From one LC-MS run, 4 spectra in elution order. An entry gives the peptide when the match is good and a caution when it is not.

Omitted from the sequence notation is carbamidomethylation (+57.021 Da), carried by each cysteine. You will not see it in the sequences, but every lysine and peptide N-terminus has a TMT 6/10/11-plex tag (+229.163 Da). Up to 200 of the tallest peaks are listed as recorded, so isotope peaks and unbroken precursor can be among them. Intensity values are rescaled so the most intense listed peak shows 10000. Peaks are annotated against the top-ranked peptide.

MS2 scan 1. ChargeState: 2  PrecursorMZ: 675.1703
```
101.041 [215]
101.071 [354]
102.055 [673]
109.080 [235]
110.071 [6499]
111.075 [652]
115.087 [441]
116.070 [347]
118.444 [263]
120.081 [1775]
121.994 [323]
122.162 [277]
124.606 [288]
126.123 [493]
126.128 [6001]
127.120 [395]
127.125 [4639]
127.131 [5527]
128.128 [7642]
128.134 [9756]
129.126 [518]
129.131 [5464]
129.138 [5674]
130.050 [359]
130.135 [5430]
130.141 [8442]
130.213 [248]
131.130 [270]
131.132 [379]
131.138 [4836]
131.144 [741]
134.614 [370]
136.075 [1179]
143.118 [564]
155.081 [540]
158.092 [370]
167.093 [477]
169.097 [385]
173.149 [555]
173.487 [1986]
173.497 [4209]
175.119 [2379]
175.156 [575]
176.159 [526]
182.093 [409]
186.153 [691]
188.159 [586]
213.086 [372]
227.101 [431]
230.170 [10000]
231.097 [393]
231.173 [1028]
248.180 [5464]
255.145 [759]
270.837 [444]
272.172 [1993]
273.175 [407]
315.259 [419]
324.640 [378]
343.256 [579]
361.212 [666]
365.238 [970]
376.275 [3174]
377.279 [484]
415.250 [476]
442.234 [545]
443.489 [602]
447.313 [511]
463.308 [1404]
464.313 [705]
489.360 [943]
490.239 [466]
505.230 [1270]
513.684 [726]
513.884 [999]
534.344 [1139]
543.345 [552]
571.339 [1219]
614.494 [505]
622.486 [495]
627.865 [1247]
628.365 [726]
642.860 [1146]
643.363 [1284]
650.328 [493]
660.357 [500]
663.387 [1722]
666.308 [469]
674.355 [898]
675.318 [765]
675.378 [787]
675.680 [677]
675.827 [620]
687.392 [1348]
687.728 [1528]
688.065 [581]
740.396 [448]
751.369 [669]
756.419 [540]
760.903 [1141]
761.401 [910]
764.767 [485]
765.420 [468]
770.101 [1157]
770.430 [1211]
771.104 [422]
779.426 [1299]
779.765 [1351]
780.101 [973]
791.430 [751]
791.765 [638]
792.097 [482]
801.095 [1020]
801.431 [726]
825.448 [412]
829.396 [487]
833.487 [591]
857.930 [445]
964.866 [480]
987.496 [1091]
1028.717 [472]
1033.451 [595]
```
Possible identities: none found
Observed mass: 1348.326 Da

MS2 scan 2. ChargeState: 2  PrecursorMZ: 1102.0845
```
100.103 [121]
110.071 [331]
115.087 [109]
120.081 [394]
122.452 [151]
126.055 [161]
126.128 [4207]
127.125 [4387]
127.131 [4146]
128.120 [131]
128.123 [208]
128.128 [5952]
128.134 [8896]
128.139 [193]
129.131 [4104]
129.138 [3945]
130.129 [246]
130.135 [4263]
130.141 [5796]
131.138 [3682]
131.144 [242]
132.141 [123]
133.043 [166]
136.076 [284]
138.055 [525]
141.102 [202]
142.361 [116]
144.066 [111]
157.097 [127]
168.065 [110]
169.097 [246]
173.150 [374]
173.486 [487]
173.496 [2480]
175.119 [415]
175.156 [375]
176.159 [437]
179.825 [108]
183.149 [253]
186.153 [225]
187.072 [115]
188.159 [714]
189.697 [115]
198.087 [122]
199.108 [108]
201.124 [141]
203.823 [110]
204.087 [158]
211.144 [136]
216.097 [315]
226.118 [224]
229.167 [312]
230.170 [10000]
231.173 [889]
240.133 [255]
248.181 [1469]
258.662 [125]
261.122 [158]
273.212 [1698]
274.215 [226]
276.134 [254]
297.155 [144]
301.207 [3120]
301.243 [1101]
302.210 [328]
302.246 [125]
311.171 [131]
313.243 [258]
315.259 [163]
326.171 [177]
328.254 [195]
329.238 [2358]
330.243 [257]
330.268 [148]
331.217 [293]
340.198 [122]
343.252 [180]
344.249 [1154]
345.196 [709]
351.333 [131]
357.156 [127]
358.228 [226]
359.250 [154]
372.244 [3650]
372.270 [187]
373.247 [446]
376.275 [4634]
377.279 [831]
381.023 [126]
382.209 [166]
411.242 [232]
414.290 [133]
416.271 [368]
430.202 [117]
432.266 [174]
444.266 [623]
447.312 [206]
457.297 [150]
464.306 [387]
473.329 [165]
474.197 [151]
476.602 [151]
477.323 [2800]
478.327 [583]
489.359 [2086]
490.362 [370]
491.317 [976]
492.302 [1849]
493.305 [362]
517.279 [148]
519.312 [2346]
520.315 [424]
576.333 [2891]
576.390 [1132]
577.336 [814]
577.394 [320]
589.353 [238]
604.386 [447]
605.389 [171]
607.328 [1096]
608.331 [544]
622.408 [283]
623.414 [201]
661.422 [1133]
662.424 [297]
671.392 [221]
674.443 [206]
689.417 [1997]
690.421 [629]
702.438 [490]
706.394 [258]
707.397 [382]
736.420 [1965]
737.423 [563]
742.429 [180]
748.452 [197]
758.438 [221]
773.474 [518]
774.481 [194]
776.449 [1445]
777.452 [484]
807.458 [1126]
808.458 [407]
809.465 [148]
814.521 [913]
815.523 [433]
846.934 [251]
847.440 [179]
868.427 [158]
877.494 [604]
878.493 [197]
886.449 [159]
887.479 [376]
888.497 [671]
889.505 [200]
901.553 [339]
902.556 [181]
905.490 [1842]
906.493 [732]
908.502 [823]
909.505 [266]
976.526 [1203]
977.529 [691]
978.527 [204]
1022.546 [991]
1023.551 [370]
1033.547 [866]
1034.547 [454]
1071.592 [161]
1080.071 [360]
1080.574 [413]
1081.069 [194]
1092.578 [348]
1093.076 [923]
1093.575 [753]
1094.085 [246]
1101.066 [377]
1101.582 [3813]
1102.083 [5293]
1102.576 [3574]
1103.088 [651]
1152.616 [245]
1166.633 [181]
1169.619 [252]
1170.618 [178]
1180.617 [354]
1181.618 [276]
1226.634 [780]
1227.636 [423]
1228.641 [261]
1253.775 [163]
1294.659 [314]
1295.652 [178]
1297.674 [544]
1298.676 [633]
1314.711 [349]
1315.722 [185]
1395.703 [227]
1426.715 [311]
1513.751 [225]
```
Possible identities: no reliable match
Observed mass: 2202.154 Da
Part of the spectrum fits: AAFGLSEAGFNTACVTK, charge 2, m/z 1101.58; its peaks: b2 372.244, y1 376.275, y2 477.323, b3 519.312, b4 576.333, y3 576.390, b5 689.417, y4 736.420, b6 776.449, y5 807.458, b7 905.490, y6 908.502, b8 976.526, y7 1022.546, b9 1033.547, y8 1169.619, b10 1180.617, y9 1226.634, b11 1294.659, y10 1297.674, b12 1395.703, y11 1426.715, y12 1513.751

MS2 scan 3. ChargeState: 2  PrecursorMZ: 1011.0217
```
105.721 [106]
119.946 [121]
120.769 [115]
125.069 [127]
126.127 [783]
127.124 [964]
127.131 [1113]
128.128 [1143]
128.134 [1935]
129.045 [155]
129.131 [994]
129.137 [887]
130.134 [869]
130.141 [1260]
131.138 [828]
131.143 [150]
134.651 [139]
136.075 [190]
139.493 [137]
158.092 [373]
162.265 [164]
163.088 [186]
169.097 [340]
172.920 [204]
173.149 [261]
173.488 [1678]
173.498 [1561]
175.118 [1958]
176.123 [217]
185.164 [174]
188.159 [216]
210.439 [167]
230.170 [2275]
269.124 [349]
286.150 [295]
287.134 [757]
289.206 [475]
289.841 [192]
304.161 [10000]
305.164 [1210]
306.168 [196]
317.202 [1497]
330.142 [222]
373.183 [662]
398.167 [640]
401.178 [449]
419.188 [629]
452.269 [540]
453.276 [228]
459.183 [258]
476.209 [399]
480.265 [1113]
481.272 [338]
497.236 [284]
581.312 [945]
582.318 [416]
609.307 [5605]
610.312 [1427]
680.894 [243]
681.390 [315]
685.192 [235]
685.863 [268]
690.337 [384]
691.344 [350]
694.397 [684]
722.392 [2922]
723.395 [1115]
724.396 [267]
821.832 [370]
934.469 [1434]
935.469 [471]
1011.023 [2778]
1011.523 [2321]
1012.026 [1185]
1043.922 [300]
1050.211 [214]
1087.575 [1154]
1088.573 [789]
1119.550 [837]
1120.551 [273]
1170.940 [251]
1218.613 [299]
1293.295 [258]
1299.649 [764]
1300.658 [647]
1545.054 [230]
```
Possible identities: not identified
Observed mass: 2020.029 Da

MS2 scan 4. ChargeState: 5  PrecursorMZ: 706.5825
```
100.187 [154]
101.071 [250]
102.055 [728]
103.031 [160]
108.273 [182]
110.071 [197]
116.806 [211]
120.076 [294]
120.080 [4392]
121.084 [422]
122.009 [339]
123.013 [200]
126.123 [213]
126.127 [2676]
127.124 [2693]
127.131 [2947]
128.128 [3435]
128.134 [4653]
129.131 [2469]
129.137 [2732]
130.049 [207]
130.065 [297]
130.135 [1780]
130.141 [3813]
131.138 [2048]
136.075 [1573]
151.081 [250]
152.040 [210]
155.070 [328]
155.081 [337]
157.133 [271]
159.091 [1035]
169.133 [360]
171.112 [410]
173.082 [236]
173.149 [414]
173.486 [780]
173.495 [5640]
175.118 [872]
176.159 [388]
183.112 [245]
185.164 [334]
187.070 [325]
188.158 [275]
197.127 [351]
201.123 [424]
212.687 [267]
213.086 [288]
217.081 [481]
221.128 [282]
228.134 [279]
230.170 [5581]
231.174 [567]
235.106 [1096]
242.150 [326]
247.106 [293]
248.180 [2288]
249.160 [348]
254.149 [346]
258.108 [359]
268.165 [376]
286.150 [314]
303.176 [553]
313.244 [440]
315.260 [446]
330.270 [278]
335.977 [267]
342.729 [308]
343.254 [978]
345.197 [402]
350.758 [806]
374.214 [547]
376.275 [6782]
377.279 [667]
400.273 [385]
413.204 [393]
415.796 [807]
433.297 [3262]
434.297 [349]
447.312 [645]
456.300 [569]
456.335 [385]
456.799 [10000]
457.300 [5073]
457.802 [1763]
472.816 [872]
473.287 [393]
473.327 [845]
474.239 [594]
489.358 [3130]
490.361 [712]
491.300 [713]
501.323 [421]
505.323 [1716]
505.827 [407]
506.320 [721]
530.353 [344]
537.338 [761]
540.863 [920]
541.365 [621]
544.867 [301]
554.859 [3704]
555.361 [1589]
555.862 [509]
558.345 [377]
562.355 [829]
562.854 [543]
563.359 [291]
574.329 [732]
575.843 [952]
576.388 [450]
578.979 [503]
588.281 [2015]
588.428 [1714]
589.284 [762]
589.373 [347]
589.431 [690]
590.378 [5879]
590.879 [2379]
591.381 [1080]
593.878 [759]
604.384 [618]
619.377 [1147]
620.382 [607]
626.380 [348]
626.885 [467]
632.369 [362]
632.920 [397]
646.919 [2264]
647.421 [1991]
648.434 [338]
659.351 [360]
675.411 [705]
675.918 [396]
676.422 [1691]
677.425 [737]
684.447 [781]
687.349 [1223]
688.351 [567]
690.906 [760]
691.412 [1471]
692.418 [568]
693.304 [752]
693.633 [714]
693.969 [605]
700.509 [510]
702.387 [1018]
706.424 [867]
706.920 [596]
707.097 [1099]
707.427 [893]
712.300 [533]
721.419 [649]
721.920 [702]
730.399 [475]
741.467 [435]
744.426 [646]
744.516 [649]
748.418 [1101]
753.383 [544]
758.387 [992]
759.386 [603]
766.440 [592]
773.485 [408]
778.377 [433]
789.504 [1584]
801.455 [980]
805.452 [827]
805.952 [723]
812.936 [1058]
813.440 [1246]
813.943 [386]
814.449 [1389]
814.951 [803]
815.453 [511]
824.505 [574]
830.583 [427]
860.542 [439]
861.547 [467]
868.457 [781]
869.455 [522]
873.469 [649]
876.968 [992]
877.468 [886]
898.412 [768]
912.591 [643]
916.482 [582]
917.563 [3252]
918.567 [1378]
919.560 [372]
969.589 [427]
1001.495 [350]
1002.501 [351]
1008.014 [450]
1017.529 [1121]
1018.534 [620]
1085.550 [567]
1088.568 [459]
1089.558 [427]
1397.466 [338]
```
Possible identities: unidentified
Observed mass: 3527.876 Da

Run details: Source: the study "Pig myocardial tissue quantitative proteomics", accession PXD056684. Taxon: Sus scrofa domesticus. The study asks how low cumulative doses of doxorubicin affect the myocardium of pigs with pre-existing left ventricular pressure overload from aortic banding. Sixteen pigs were split into control, doxorubicin, banding and banding plus doxorubicin groups, and the heart tissue was analysed by TMT10plex quantitative proteomics, with groups mixed within each multiplex run. Sample details: strain: Large White; material: myocardial tissue. Digestion: trypsin. The spectra come from Orbitrap Fusion, and fragmentation was by HCD.